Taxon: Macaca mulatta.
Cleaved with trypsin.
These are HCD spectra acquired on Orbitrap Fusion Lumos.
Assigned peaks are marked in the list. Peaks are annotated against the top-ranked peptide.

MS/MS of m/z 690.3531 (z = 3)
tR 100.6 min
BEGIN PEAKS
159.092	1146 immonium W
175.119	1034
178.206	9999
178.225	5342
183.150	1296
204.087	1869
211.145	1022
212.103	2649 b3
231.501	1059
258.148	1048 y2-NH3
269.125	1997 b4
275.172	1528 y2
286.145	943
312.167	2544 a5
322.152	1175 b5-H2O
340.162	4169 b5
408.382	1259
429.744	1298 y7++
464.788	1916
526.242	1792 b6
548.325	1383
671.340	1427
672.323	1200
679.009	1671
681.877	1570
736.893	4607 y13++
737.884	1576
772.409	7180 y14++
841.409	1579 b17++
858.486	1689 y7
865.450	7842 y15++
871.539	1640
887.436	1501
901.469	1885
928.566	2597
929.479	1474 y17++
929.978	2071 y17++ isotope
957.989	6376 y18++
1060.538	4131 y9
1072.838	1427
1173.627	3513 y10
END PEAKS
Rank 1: GPGGAWAAEVISDARENIQK
How sure: 99%
Chemical formula: C89H141N27O30
Calculated mass: 2068.0338 Da
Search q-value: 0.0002
Species: Macaca mulatta
Residues whose order the peaks leave open: G1-P2, A8-V10, S12-D13, A14-N17, Q19-K20